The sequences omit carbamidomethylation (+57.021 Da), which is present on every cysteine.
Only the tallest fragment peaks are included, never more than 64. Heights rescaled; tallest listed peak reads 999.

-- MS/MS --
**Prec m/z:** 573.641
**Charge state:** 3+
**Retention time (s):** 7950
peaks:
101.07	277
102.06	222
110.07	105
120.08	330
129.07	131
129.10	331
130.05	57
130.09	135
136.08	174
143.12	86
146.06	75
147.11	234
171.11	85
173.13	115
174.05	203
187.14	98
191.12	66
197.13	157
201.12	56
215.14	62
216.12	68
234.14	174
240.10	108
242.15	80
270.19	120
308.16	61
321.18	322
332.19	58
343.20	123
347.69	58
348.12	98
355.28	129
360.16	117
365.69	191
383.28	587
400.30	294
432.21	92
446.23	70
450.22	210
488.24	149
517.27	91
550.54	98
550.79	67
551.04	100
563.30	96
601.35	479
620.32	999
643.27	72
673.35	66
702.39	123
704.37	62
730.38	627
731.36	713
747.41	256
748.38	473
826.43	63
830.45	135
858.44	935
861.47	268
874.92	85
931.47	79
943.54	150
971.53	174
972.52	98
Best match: RLLW(+31.99)EQLQGLESSK
P(correct): 0.90
Mods: dioxidation on W4; Calculated monoisotopic mass: 1717.8999 Da; Bonds covered: 12 of 13; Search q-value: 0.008; Species: Homo sapiens; Neutral mass: 1717.901 Da
Matched peaks: Q immonium 101.07, E immonium 102.06, y(1)-H2O 129.10, y(1)-NH3 130.09, int GL-CO 143.12, y(1) 147.11, int GL 171.11, y(2) 234.14, int QL 242.15, b(2) 270.19, y(3) 321.18, int W(+31.99)E 348.12, a(3) 355.28, b(3) 383.28, y(4)-H2O 432.21, y(4) 450.22, y(5) 563.30, b(4) 601.35, y(6) 620.32, a(5) 702.39, b(5) 730.38, y(7)-NH3 731.36, y(7) 748.38, a(6) 830.45, b(6) 858.44, y(8) 861.47, a(7) 943.54, b(7) 971.53

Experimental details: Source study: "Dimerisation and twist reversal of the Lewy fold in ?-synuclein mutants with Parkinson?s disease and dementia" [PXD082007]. This sample is of Homo sapiens origin. Sample details: material: brain; extract: sarkosyl-insoluble fraction; clinical group: Parkinson's disease; method: label-free LC-MS/MS, Q Exactive Plus. Digestion protease: trypsin. The method of fragmentation was HCD.